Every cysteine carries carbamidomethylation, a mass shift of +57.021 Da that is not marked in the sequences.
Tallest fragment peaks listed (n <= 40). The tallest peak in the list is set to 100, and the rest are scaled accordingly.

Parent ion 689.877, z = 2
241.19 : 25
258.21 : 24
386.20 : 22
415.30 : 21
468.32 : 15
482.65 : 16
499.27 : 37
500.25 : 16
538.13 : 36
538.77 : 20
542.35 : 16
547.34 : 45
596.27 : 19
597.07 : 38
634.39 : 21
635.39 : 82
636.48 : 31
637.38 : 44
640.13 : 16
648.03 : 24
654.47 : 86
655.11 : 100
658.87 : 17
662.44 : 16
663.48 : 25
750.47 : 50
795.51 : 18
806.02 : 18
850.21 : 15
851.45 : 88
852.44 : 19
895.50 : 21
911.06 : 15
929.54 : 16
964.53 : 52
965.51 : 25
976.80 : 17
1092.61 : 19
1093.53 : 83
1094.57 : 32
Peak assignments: 386.20: y3, 499.27: y4, 635.39: y5, 750.47: y6, 851.45: y7, 964.53: y8, 1093.53: y9, 547.34: y9^2, 597.07: y10^2, 415.30: b3, 258.21: a2, 636.48: y5 13C, 852.44: y7 13C, 965.51: y8 13C, 1094.57: y9 13C
Best match: WVELTDK(+8)LNSR(+10), confident
Modified residues: a heavy SILAC label on K7 and a heavy SILAC label on R11
Explained intensity: 50%
Bond coverage: 8 of 10
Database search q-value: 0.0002
Measured neutral mass: 1377.739 Da
Order not shown by the fragments: N9-R11

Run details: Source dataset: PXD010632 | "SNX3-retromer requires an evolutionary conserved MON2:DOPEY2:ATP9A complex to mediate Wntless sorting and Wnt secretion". Source organism: Homo sapiens. The study identifies interaction partners of the retromer-associated sorting nexin SNX3 in human cells to understand how SNX3-retromer sorts the Wnt chaperone Wntless. GFP, GFP-SNX3 and GFP-SNX12 expressing RPE-1 cells were SILAC-labelled, immunoisolated with GFP traps, pooled and analysed together in one multiplexed LC-MS/MS dataset. The sample: strain: RPE-1; material: cell lysate; extract: GFP nanotrap immunoprecipitation; silac channels: GFP (light), GFP-SNX3 (medium), GFP-SNX12 (heavy). Digestion protease: trypsin. The measurements used LTQ Orbitrap Velos as the mass spectrometer and CID for fragmentation. The fragment scans are low resolution (about ±0.5 m/z).